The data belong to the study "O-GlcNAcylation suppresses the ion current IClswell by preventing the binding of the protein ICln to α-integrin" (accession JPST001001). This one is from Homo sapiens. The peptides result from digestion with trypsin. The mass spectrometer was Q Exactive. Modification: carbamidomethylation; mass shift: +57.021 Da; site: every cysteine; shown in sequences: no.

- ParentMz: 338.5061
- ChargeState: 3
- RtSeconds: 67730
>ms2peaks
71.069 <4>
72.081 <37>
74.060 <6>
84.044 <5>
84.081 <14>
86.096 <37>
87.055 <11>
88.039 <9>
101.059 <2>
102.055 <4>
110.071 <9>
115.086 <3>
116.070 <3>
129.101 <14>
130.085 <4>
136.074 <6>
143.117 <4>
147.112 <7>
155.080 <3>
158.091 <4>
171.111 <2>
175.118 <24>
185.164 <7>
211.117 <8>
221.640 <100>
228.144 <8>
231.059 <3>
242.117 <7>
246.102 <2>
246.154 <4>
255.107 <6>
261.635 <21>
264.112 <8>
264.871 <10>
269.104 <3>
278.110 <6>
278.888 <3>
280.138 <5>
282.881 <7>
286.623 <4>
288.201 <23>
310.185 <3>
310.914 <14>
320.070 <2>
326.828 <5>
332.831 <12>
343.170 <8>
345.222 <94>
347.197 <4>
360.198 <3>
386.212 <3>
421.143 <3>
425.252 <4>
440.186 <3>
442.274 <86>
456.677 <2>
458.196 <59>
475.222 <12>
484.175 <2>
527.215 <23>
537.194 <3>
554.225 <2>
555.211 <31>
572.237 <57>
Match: ARDDNPGLR
Confidence: 0.99
Mods: none | Molecular formula: C40H68N16O15 | Monoisotopic mass: 1012.5050 Da | Mass error: -8.4 ppm | Protein: RNA 3'-terminal phosphate cyclase-like protein (RCL1, Q9Y2P8) | Residues: 37-45 | Order not shown by the fragments: A1-R2
Explained peaks: {"221.640": "y4²⁺", "345.222": "y3", "442.274": "y4", "458.196": "b4", "572.237": "b5", "86.096": "imm. L/I", "555.211": "b5-NH3", "175.118": "y1", "288.201": "y2", "332.831": "prec-NH3³⁺", "87.055": "imm. N", "88.039": "imm. D", "343.170": "b3", "228.144": "b2", "211.117": "b2-NH3", "278.110": "b5-NH3²⁺", "143.117": "int GL-CO", "286.623": "b5²⁺", "425.252": "y4-NH3", "158.091": "y1-NH3", "440.186": "b4-H2O", "231.059": "int DD", "155.080": "int PG", "171.111": "int GL", "554.225": "b5-H2O"}